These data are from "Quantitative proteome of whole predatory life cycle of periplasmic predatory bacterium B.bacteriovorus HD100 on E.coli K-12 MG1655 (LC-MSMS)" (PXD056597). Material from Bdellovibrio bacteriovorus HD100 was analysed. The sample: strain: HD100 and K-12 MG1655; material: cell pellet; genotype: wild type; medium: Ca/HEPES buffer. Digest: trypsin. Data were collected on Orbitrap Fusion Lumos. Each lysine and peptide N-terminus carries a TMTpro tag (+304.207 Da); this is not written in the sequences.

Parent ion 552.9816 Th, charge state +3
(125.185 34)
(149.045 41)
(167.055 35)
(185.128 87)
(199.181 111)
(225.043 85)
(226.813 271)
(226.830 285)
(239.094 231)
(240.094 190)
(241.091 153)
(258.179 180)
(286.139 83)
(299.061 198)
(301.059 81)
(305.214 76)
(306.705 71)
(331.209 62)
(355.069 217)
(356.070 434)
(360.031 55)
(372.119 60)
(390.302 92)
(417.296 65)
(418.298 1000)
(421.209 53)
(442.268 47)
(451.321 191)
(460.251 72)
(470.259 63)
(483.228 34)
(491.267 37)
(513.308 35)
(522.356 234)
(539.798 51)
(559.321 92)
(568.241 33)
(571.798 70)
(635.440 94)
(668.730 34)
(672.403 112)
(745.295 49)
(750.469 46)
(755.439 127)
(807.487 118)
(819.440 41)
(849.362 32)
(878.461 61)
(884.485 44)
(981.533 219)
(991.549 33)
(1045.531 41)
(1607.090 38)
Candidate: IPPPEM[Oxidation]LVEGVR
Est. probability: 99%
Modified residues: oxidation on M6 | Share of listed intensity explained: 36% | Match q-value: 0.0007 | Organism: Bdellovibrio bacteriovorus | Residues whose order the peaks leave open: P4-E5, G10-R12
Fragment matches: 286.14 is internal-VEG, 305.21 is intact tag, 331.21 is y3+, 390.30 is a1+, 418.30 is b1+, 421.21 is internal-PPPE, 460.25 is y4+, 539.80 is y10-CH4SO++, 559.32 is y5+, 568.24 is internal-PPPEM[Oxidation], 571.80 is y10++, 672.40 is y6+, 755.44 is y7-CH4SO+, 819.44 is y7+, 884.49 is y8-CH4SO+, 981.53 is y9-CH4SO+, 1045.53 is y9+